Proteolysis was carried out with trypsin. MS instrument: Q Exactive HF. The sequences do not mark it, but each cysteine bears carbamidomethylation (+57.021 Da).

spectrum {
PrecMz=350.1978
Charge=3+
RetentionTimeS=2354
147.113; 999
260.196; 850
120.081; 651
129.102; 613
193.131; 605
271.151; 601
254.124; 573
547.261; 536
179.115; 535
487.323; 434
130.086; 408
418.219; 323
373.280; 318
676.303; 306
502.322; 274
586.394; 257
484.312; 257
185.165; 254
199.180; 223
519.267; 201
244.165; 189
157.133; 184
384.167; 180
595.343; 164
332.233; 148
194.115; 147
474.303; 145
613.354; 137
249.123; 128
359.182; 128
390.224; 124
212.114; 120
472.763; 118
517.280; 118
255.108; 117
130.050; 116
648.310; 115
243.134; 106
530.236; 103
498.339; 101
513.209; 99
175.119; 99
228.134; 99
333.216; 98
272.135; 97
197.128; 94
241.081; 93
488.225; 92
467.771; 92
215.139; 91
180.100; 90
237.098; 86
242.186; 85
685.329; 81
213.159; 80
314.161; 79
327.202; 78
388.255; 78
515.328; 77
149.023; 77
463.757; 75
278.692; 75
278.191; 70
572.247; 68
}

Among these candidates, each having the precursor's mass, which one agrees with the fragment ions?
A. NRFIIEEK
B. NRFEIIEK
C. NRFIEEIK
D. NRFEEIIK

D, sequence NRFEEIIK. b and y ions that find a matching peak: 4 for A, 6 for B, 5 for C and 9 for D.

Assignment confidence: confident
Annotation:
y1	147.113
y2	260.196
imm(F)	120.081
y1-H2O	129.102
b2	271.151
b2-NH3	254.124
b4	547.261
y1-NH3	130.086
b3	418.219
y3	373.280
b5	676.303
y4	502.322
y4-H2O	484.312
a4	519.267
y5-H2O	613.354
a3	390.224
a5	648.310
internal EI	243.134
b4-NH3	530.236
y7²⁺	467.771
internal EI-CO	215.139
y2-H2O	242.186